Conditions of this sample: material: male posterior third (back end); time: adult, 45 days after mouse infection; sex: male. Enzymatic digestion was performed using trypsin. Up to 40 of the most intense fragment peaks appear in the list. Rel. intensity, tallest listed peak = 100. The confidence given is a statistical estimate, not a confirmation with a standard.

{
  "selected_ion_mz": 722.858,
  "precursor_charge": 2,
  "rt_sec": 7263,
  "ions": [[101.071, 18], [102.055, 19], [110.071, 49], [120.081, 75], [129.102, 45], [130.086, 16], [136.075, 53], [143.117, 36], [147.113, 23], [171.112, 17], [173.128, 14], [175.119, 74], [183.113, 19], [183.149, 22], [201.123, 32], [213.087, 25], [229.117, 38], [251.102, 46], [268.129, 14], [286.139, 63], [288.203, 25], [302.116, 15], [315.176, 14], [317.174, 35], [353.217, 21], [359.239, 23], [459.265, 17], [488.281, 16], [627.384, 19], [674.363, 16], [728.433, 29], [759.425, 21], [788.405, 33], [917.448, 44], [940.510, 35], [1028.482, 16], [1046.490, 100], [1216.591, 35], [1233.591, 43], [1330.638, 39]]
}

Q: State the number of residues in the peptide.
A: It contains 12 residues.

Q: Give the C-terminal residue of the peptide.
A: It is arginine (R).

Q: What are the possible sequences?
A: LDGIEENWEALR
Match probability: 99%

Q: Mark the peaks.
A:
- immonium E, 102.06
- internal GI-CO, 143.12
- internal GI, 171.11
- y1, 175.12
- a2, 201.12
- b2, 229.12
- b3-H2O, 268.13
- b3, 286.14
- y2, 288.20
- y3, 359.24
- y4, 488.28
- y5, 674.36
- y6, 788.41
- y7, 917.45
- y8-H2O, 1028.48
- y8, 1046.49
- y10, 1216.59

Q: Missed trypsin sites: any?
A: None were missed.

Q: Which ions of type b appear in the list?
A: b2 and b3.

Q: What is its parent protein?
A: Spectrin beta chain (A0A3Q0KNV9), residues 1149 to 1160.